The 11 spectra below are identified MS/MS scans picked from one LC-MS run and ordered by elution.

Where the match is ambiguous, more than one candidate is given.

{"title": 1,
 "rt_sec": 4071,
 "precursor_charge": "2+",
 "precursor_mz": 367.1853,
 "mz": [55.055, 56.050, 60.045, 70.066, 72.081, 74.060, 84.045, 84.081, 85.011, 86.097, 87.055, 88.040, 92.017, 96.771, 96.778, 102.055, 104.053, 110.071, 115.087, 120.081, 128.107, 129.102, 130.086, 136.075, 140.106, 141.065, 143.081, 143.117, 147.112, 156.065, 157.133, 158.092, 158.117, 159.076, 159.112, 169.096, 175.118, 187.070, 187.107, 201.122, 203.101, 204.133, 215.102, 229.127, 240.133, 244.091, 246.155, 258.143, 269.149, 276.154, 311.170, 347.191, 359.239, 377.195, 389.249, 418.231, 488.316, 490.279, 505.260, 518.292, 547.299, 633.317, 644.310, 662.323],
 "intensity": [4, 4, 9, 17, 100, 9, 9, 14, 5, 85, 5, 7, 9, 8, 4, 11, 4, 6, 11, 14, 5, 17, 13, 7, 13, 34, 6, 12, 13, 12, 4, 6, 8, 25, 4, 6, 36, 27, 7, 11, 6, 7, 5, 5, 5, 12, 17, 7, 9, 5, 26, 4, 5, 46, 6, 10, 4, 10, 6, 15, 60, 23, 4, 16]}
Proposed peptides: {"ADGLMAR": "99%"}
Neutral mass: 732.356 Da
Marked peaks: {"y1": 175.118, "y2": 246.155, "y3": 377.195, "y4": 490.279, "y5": 547.299, "y6": 662.323, "b2": 187.070, "b3": 244.091, "y1-NH3": 158.092, "y2-NH3": 229.127, "y6-H2O": 644.310, "a2": 159.076, "imm. L/I": 86.097, "imm. D": 88.040, "imm. M": 104.053}

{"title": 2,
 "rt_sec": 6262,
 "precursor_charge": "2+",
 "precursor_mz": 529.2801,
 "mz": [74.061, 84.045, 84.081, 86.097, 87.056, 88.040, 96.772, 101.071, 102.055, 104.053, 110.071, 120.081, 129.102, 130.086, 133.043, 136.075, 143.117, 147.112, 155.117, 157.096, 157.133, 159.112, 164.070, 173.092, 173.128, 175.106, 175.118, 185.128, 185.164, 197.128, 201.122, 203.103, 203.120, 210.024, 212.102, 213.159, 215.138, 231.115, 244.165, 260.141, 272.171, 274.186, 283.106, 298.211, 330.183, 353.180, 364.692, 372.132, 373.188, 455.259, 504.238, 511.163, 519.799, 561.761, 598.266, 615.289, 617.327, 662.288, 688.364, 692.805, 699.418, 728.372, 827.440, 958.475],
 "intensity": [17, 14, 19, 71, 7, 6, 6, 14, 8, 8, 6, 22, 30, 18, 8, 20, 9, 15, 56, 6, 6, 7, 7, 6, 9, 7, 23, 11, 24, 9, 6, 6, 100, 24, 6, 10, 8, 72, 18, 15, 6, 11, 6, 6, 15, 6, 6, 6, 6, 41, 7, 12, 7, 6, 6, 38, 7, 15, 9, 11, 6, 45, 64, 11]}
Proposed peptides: {"VMVIC(+57.02)PNPK": "99%"}
Neutral mass: 1056.546 Da
Marked peaks: {"y1": 147.112, "y2": 244.165, "y4": 455.259, "y5": 615.289, "y6": 728.372, "y6++": 364.692, "y7": 827.440, "y8": 958.475, "b2": 231.115, "b3": 330.183, "y1-H2O": 129.102, "y1-NH3": 130.086, "y5-NH3": 598.266, "a2": 203.120, "internal VI-CO": 185.164, "internal PN": 212.102, "internal VI": 213.159, "internal C(+57.02)PN": 372.132, "internal VIC(+57.02)": 373.188, "imm. K-NH3": 84.081, "imm. L/I": 86.097, "imm. N": 87.056, "imm. M": 104.053, "imm. C(cam)": 133.043}

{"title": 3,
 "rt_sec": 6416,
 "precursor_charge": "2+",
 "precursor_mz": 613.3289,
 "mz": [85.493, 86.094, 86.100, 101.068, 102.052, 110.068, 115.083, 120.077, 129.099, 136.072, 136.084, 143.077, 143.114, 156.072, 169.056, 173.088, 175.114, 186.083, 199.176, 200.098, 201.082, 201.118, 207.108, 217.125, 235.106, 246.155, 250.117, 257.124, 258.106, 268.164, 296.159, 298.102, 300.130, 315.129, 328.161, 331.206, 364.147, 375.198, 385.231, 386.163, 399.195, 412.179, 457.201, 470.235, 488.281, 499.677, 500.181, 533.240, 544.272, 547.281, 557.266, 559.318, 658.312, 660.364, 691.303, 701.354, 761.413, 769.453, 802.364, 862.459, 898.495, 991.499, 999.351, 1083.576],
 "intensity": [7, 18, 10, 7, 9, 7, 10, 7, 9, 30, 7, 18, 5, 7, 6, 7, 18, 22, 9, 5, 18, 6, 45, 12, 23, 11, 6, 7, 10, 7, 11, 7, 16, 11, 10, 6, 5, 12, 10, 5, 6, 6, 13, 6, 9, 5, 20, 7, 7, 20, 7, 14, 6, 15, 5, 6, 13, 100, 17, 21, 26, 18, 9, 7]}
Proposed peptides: {"AAGQEPIAIEAR": "99%"}
Neutral mass: 1224.643 Da
Marked peaks: {"y2": 246.155, "y3": 375.198, "y4": 488.281, "y5": 559.318, "y7": 769.453, "y7++": 385.231, "y8": 898.495, "y10": 1083.576, "b4": 328.161, "b5": 457.201, "internal AGQ": 257.124, "internal GQE": 315.129, "internal AGQE": 386.163, "internal GQEP": 412.179, "imm. L/I": 86.094}

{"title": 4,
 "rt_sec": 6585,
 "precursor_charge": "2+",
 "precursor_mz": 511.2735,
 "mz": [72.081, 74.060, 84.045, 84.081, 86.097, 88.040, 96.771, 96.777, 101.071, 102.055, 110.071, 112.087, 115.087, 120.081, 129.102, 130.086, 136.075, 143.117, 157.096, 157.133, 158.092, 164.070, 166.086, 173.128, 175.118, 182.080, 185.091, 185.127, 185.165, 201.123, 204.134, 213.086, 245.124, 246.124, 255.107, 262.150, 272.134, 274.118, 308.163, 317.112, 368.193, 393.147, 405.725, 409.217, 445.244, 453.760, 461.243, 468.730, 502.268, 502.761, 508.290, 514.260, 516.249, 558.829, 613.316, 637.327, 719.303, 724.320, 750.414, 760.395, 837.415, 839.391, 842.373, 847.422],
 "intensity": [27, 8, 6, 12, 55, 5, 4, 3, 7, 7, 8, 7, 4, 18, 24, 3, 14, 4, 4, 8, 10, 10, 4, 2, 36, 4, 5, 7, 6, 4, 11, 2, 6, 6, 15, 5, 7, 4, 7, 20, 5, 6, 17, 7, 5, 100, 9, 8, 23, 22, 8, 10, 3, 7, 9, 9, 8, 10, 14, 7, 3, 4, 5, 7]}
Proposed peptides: {"DRLEVFSR": "99%"}
Neutral mass: 1020.532 Da
Marked peaks: {"y1": 175.118, "y2": 262.150, "y3": 409.217, "y4": 508.290, "y5": 637.327, "y6": 750.414, "y7++": 453.760, "b2": 272.134, "b4": 514.260, "b6": 760.395, "b7": 847.422, "y1-NH3": 158.092, "y2-NH3": 245.124, "y7-NH3++": 445.244, "b2-NH3": 255.107, "b3-NH3": 368.193, "a1": 88.040, "precursor-H2O++": 502.268, "precursor-NH3++": 502.761, "imm. V": 72.081, "imm. E-H2O": 84.045, "imm. L/I": 86.097, "imm. E": 102.055, "imm. R-NH3": 112.087, "imm. F": 120.081}

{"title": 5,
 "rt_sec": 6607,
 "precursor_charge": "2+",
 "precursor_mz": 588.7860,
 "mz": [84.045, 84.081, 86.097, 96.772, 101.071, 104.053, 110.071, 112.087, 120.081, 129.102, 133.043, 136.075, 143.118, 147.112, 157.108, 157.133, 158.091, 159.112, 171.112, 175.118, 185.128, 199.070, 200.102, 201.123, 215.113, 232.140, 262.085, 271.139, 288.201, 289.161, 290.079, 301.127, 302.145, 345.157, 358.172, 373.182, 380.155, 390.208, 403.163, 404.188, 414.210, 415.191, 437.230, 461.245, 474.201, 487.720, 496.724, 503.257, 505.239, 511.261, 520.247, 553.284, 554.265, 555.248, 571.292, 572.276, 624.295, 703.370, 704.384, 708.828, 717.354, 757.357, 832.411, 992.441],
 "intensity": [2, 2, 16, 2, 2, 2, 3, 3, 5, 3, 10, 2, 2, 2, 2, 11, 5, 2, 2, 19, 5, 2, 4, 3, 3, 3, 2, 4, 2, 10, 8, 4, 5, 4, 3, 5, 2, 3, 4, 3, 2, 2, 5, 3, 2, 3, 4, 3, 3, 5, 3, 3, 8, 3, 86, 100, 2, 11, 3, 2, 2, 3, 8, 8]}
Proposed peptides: {"ALC(+57.02)ELSVDNR": "99%"}
Neutral mass: 1175.557 Da
Marked peaks: {"y1": 175.118, "y2": 289.161, "y3": 404.188, "y4": 503.257, "y6": 703.370, "y7": 832.411, "y8": 992.441, "y8++": 496.724, "b2": 185.128, "b3": 345.157, "b4": 474.201, "y1-H2O": 157.108, "y1-NH3": 158.091, "y5-H2O": 572.276, "y8-H2O++": 487.720, "a2": 157.133, "internal LS": 201.123, "internal C(+57.02)E-CO": 262.085, "internal C(+57.02)E": 290.079, "internal LC(+57.02)E": 403.163, "imm. E-H2O": 84.045, "imm. L/I": 86.097, "imm. R-NH3": 112.087, "imm. C(cam)": 133.043}

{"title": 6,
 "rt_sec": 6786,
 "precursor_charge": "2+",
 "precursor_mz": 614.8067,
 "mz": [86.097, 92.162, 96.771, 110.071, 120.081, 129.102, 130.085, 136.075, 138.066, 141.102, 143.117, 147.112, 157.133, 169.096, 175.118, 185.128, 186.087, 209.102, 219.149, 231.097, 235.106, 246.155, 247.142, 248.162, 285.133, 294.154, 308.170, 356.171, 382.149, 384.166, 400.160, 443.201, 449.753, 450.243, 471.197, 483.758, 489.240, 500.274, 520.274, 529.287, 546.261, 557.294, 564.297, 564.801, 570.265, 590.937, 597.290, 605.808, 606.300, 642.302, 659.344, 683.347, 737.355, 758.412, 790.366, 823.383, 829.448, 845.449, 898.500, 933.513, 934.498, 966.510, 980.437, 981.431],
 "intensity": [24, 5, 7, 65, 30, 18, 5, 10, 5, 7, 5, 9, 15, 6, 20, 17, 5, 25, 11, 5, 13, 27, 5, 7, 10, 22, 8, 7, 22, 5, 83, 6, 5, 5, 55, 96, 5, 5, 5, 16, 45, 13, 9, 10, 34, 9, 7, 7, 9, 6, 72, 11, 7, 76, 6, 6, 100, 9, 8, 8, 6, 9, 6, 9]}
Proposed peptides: {"DFHAVIGNEAR": "99%"}
Neutral mass: 1227.599 Da
Marked peaks: {"y1": 175.118, "y2": 246.155, "y4": 489.240, "y5": 546.261, "y6": 659.344, "y7": 758.412, "y8": 829.448, "y9": 966.510, "y9++": 483.758, "y10++": 557.294, "b3": 400.160, "b4": 471.197, "b5": 570.265, "b6": 683.347, "b3-H2O": 382.149, "a2": 235.106, "a4": 443.201, "internal HA": 209.102, "internal FH": 285.133, "internal HAV": 308.170, "internal FHA": 356.171, "imm. L/I": 86.097, "imm. H": 110.071, "imm. F": 120.081}

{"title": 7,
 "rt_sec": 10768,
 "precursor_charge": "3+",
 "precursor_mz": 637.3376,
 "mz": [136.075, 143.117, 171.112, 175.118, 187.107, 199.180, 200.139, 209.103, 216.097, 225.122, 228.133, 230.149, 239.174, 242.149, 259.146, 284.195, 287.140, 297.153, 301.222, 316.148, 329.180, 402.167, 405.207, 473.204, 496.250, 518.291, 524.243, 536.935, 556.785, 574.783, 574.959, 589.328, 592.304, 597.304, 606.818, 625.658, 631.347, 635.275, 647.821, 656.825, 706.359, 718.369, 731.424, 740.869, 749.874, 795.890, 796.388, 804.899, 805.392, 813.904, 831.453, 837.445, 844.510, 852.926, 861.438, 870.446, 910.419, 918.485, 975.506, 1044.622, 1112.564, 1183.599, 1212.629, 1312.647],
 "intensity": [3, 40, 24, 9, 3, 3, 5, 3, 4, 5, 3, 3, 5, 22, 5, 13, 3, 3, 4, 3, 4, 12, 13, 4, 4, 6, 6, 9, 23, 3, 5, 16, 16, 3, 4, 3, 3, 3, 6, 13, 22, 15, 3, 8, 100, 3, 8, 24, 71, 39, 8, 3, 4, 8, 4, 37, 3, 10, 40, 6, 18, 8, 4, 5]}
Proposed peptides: {"GLLQSVEAHGSIEAITER": "99%"}
Neutral mass: 1908.991 Da
Marked peaks: {"y1": 175.118, "y3": 405.207, "y4": 518.291, "y5": 589.328, "y6": 718.369, "y7": 831.453, "y8": 918.485, "y9": 975.506, "y10": 1112.564, "y10++": 556.785, "y11": 1183.599, "y11++": 592.304, "y12": 1312.647, "y12++": 656.825, "y13++": 706.359, "y14++": 749.874, "y15++": 813.904, "y16++": 870.446, "b2": 171.112, "b3": 284.195, "y12-H2O++": 647.821, "y14-H2O++": 740.869, "y15-H2O++": 804.899, "y15-NH3++": 805.392, "y16-H2O++": 861.438, "a2": 143.117, "internal SV": 187.107, "internal AH": 209.103, "internal QS": 216.097, "internal LQ": 242.149, "internal SVE": 316.148, "internal LQS": 329.180}

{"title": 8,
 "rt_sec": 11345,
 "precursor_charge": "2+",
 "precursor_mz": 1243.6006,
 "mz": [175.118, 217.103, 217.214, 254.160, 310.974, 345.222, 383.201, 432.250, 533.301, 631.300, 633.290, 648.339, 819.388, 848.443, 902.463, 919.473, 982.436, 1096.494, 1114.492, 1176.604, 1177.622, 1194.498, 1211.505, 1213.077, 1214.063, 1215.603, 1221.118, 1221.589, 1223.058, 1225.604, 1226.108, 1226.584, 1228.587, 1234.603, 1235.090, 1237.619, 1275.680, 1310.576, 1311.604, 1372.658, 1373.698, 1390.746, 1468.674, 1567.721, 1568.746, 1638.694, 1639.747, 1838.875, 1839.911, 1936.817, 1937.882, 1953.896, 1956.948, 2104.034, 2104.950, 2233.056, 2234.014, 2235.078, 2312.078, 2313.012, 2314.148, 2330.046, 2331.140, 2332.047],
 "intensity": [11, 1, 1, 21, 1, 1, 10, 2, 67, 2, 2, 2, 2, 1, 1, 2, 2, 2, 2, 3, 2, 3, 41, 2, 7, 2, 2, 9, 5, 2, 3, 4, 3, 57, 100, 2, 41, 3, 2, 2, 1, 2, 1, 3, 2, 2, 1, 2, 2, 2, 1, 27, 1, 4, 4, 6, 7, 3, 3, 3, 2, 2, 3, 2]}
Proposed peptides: {"RPESYWYNDVGTVASIDTSGIR": "99%"}
Neutral mass: 2485.187 Da
Marked peaks: {"y1": 175.118, "y3": 345.222, "y4": 432.250, "y5": 533.301, "y6": 648.339, "y8": 848.443, "y9": 919.473, "y12": 1176.604, "y13": 1275.680, "y19": 2104.034, "y20": 2233.056, "y21": 2330.046, "b2": 254.160, "b3": 383.201, "b5": 633.290, "b6": 819.388, "b7": 982.436, "b8": 1096.494, "b9": 1211.505, "b10": 1310.576, "b12": 1468.674, "b13": 1567.721, "b16": 1838.875, "b17": 1953.896, "b21": 2312.078, "y6-NH3": 631.300, "y9-NH3": 902.463, "y14-NH3": 1373.698, "y21-NH3": 2313.012, "b9-NH3": 1194.498, "precursor-H2O++": 1234.603, "precursor-NH3++": 1235.090}

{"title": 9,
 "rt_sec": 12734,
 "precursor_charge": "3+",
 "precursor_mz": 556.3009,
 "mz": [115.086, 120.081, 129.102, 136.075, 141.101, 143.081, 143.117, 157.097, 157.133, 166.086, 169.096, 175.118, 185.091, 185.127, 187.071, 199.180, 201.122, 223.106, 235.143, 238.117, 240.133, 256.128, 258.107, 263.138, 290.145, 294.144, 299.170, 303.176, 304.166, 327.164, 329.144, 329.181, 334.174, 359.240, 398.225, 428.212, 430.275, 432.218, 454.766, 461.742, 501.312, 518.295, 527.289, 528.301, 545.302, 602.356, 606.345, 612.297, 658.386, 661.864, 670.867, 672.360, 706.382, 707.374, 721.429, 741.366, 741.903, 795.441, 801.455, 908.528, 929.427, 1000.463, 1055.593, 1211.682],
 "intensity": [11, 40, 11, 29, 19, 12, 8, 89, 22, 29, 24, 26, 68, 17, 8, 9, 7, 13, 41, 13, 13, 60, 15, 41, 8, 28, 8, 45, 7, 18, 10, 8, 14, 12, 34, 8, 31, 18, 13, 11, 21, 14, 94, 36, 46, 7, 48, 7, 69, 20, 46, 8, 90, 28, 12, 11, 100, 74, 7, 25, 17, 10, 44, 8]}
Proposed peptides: {"SPAAEGVFLHLIEQR": "99%"}
Neutral mass: 1665.881 Da
Marked peaks: {"y1": 175.118, "y2": 303.176, "y3": 432.218, "y4": 545.302, "y5": 658.386, "y6": 795.441, "y6++": 398.225, "y7": 908.528, "y7++": 454.766, "y8": 1055.593, "y8++": 528.301, "y10": 1211.682, "y10++": 606.345, "y11++": 670.867, "y12++": 706.382, "y13++": 741.903, "b2": 185.091, "b3": 256.128, "b4": 327.164, "b7": 612.297, "y4-H2O": 527.289, "y11-H2O++": 661.864, "b3-H2O": 238.117, "a2": 157.097, "a4": 299.170, "internal AA-CO": 115.086, "internal PA-CO": 141.101, "internal AA": 143.081, "internal PA": 169.096, "internal EG": 187.071, "internal PAA": 240.133, "internal EQ": 258.107, "internal GVF": 304.166, "internal AAEG": 329.144, "imm. F": 120.081}

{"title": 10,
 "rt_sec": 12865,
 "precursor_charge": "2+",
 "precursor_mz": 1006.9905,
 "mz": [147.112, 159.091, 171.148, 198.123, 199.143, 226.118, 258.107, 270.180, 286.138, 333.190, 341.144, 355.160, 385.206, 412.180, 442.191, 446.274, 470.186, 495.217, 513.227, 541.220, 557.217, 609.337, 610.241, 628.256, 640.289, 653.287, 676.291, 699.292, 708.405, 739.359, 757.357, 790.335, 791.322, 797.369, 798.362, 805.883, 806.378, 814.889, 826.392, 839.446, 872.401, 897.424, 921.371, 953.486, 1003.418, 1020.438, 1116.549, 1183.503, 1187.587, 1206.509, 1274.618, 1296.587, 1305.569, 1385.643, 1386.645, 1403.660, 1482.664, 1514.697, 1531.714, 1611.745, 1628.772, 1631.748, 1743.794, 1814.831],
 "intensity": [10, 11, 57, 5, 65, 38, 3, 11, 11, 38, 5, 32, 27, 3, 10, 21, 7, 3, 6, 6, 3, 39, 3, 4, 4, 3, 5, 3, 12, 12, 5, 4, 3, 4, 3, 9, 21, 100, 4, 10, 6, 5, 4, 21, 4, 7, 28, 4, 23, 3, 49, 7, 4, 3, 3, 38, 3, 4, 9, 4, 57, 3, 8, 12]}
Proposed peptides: {"VVADPQESAYNMVYLWK": "99%"}
Neutral mass: 2011.966 Da
Marked peaks: {"y1": 147.112, "y2": 333.190, "y3": 446.274, "y4": 609.337, "y5": 708.405, "y6": 839.446, "y7": 953.486, "y8": 1116.549, "y9": 1187.587, "y10": 1274.618, "y11": 1403.660, "y12": 1531.714, "y13": 1628.772, "y13++": 814.889, "y14": 1743.794, "y14++": 872.401, "y15": 1814.831, "b2": 199.143, "b3": 270.180, "b4": 385.206, "b7": 739.359, "b8": 826.392, "b9": 897.424, "b12": 1305.569, "y11-H2O": 1385.643, "y12-NH3": 1514.697, "y12-H2O++": 757.357, "y13-NH3": 1611.745, "y13-H2O++": 805.883, "y13-NH3++": 806.378, "a2": 171.148, "internal PQ-CO": 198.123, "internal PQ": 226.118, "internal QE": 258.107, "internal VAD": 286.138, "internal DPQ": 341.144, "internal PQE": 355.160, "internal ADPQ": 412.180, "internal PQES": 442.191, "internal DPQE": 470.186, "internal PQESA": 513.227, "internal PQESAY": 676.291, "imm. W": 159.091, "y11-H2O isotope": 1386.645}

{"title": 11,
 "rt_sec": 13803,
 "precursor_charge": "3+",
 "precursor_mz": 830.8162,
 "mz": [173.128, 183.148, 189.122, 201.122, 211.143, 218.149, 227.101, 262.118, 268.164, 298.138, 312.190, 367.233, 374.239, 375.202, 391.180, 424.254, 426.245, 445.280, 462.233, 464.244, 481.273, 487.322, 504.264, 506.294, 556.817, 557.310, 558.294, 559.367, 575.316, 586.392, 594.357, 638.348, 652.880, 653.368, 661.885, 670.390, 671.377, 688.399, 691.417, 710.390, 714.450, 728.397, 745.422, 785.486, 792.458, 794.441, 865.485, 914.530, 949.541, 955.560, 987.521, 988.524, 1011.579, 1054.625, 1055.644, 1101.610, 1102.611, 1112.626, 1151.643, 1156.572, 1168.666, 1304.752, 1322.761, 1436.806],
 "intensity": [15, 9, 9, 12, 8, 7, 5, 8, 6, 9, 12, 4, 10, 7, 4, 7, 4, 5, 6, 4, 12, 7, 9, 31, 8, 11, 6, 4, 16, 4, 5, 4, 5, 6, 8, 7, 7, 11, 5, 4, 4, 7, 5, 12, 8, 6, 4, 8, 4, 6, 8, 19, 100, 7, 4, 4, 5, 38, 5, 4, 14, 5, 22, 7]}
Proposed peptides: {"TVFNLLGPLVNPLTPEAQVLGVAK": "99%"}
Neutral mass: 2489.427 Da
Marked peaks: {"y2": 218.149, "y4": 374.239, "y5": 487.322, "y6": 586.392, "y7": 714.450, "y8": 785.486, "y9": 914.530, "y10": 1011.579, "y10++": 506.294, "y11": 1112.626, "y11++": 556.817, "y13": 1322.761, "y13++": 661.885, "y14": 1436.806, "b2": 201.122, "b4": 462.233, "b5": 575.316, "b6": 688.399, "b7": 745.422, "b9": 955.560, "b10": 1054.625, "b11": 1168.666, "y13-H2O": 1304.752, "y13-H2O++": 652.880, "y13-NH3++": 653.368, "y14-NH3++": 710.390, "b5-H2O": 557.310, "b5-NH3": 558.294, "b6-H2O": 670.390, "b6-NH3": 671.377, "b7-NH3": 728.397, "b11-NH3": 1151.643, "a2": 173.128, "internal PL-CO": 183.148, "internal PL": 211.143, "internal PE": 227.101, "internal FN": 262.118, "internal LGP": 268.164, "internal PEA": 298.138, "internal PLT": 312.190, "internal GPLV": 367.233, "internal FNL": 375.202, "internal PLVN": 424.254, "internal PEAQVL": 638.348}

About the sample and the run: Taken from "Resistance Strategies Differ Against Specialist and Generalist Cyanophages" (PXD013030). Recorded for this sample: organism: Synechococcus; treatment: cyanophage infection. Protease used: trypsin. Precursors were fragmented using HCD; instrument: Q Exactive.